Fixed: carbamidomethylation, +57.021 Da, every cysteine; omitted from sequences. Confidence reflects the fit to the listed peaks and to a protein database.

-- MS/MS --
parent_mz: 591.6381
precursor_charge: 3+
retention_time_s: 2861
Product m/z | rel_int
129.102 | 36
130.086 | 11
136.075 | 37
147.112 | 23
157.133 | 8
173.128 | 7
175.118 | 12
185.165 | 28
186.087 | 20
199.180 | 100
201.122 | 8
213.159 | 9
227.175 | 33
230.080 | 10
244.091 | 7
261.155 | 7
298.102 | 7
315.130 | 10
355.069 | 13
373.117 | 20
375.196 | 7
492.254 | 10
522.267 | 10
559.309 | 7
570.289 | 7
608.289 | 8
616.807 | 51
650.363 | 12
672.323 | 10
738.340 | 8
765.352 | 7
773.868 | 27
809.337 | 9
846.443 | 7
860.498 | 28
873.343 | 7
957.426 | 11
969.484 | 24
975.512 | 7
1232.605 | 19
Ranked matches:
1. LIANEPCDPIKFNNK	99%
Modifications: only the fixed ones
Theoretical neutral mass: 1771.8927 Da
Precursor mass error: -0.1 ppm
Backbone bonds with an ion: 8 of 14
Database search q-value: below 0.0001
Source protein: Choline transporter-like protein (100123395, A0A7M7G8A4)
Protein positions: 373-387
Protein's organism: Nasonia vitripennis
Observed mass: 1771.892 Da
Order not shown by the fragments: A3-E5, P6-D8, P9-I10
Peak annotations: y1-H2O (129.102), y1-NH3 (130.086), y1 (147.112), internal AN (186.087), a2 (199.180), b2 (227.175), internal NE (244.091), y2 (261.155), internal ANE (315.130), internal PCD (373.117), y3 (375.196), y4 (522.267), y10-NH3 2+ (608.289), y10 2+ (616.807), y5 (650.363), y11-H2O 2+ (672.323), y13-NH3 2+ (765.352), y13 2+ (773.868), y7 (860.498), y10 (1232.605)

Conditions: The biological material was derived from Nasonia vitripennis. Protease used: trypsin. For these measurements the instrument was Q Exactive HF.